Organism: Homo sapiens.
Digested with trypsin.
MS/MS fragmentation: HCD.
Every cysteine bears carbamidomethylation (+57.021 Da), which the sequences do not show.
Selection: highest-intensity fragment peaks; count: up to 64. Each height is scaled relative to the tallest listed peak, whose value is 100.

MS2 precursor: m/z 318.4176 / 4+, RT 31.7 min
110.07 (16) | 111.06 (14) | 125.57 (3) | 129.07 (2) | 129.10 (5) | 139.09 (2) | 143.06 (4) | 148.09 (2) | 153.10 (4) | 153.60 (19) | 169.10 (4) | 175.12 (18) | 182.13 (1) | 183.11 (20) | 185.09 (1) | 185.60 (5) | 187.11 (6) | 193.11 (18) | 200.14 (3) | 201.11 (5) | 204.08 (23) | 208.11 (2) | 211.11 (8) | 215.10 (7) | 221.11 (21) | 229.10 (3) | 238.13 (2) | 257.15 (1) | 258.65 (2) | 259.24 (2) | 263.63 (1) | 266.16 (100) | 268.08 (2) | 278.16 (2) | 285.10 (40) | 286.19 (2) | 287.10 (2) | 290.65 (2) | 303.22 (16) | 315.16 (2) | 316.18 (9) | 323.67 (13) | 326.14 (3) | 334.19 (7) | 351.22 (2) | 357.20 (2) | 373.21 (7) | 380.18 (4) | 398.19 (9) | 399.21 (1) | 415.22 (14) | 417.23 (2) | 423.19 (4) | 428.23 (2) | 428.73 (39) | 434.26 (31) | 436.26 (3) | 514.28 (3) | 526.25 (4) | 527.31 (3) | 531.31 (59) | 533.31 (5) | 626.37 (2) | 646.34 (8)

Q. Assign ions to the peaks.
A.
y(1) 175.12
y(2) 303.22
y(3) 434.26
y(4) 531.31
y(4)++ 266.16
y(5) 646.34
y(5)++ 323.67
y(6)++ 373.21
b(2) 285.10
b(2)++ 143.06
b(3) 398.19
b(4) 526.25
b(4)++ 263.63
y(2)-NH3 286.19
y(3)-NH3 417.23
y(4)-NH3 514.28
y(5)-NH3++ 315.16
y(7)-H2O++ 428.23
y(7)-NH3++ 428.73
b(2)-CH4SO 221.11
b(3)-CH4SO 334.19
b(3)-H2O 380.18
int. VD-CO 187.11
int. PM-CO 201.11
int. VD 215.10
int. PM 229.10
int. PMK 357.20
imm. H 110.07

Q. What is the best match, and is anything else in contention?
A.
  HM[Oxidation]LQVDPMKR (0.99)

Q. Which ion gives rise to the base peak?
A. The ion y(4)++ gives the peak at m/z 266.16; it corresponds to the last 4 residues (PMKR), charge 2+.